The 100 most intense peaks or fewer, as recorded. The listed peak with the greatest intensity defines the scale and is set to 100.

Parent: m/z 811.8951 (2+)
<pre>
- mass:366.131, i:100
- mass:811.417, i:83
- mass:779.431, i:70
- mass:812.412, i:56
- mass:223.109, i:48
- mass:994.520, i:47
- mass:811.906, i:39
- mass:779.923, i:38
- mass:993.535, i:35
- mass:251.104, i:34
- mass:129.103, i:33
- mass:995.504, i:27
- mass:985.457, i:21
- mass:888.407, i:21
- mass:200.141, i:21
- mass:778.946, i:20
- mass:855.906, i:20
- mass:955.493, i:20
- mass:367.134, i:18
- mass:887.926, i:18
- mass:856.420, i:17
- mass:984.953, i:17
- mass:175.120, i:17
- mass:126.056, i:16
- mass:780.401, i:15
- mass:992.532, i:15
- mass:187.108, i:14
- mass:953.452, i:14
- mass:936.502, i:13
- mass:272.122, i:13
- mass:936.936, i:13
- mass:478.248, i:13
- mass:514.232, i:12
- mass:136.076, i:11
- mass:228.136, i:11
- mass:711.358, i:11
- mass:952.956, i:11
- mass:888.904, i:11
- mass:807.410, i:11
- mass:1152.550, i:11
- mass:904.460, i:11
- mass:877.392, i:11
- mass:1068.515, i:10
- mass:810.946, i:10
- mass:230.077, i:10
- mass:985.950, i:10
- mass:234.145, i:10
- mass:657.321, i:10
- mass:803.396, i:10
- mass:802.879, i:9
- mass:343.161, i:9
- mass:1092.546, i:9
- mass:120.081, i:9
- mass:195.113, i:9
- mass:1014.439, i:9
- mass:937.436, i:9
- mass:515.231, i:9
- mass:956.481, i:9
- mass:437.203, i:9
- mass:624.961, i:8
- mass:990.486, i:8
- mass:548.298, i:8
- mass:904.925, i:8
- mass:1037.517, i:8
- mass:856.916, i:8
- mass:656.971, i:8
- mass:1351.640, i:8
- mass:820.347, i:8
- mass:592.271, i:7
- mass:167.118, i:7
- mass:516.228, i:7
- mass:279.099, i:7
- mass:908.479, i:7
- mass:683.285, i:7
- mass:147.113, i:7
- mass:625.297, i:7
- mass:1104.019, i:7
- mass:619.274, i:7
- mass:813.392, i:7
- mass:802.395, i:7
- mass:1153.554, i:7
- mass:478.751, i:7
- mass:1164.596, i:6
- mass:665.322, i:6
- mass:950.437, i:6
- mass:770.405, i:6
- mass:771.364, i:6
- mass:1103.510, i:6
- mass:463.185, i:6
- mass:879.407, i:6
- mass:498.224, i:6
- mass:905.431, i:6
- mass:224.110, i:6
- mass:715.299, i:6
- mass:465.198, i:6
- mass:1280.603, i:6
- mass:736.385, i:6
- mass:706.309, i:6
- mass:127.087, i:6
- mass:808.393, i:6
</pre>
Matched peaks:
y1 175.12
y6 736.39
y8 908.48
y9 1037.52
y10 1152.55
y11 1280.60
y12 1351.64
b2 272.12
b3 343.16
b6 715.30
a1 129.10
precursor-H2O++ 802.88
imm. F 120.08
y10 iso1 1153.55
Possible peptides:
1. (cam)-VDAQDETAAEFTLR (0.30)
2. VD(cam)AQDETAAEFTLR (0.05)
The site of the modification is ambiguous.
Observed mass: 1621.776 Da

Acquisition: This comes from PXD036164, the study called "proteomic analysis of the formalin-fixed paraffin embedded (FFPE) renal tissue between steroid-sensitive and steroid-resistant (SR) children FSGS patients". organism=Homo sapiens. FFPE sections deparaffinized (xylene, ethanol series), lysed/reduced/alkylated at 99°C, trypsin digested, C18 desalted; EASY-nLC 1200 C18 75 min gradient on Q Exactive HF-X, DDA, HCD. Conditions of this sample: material: kidney biopsy, formalin-fixed paraffin-embedded; clinical group: focal segmental glomerulosclerosis (children). Proteins were cut into peptides with trypsin. The fragmentation method was HCD.